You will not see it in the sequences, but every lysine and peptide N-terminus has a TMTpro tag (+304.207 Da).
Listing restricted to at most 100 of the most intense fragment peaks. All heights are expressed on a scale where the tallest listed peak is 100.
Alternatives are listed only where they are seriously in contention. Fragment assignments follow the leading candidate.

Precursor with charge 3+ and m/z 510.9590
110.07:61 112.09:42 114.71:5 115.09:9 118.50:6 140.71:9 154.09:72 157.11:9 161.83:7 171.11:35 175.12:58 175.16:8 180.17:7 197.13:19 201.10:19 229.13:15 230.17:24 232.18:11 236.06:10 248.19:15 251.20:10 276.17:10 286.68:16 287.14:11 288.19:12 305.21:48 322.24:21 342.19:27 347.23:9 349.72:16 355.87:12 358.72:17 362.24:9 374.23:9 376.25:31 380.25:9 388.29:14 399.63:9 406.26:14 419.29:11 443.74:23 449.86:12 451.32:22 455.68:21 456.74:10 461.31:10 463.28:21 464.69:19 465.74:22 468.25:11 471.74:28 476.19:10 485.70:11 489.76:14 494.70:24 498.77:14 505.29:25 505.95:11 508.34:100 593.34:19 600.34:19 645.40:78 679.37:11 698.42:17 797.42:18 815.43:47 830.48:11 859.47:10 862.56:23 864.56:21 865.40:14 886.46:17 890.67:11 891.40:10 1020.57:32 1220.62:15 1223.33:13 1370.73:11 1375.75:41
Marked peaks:
| m/z | ion |
|---|---|
| 451.32 | y1 +K |
| 508.34 | y2 +G |
| 645.40 | y3 +H |
| 358.72 | y4 2+ +A |
| 830.48 | y5 +N |
| 406.26 | b1 +T |
| 463.28 | b2 +G |
| 600.34 | b3 +H |
| 815.43 | b5 +TN |
| 886.46 | b6 +A |
| 443.74 | b6 2+ |
| 342.19 | b4-H2O 2+ |
| 797.42 | b5-H2O |
| 287.14 | TNA internal |
| 110.07 | imm. H |
| 305.21 | tag ion |
Best candidate: TGHTNAHGK
Conf.: secure
Other candidates: -
PTMs: only the fixed ones | Elemental formula: C53[13C]14H109N17[15N]4O19 | Theoretical neutral mass: 1529.8560 Da | Share of listed intensity explained: 33% | Bonds covered: 8 of 8 | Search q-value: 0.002 | Measured neutral mass: 1529.855 Da | Order not fixed by the main ion series: none

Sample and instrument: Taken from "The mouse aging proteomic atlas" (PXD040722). The sample under study is from Mus musculus. Sample conditions: strain: C57BL/6J; genotype: wild type; mixed in run: ages 6, 15, 24 and 30 months. The proteins were cleaved with trypsin. Instrument for these spectra: Orbitrap Fusion Lumos.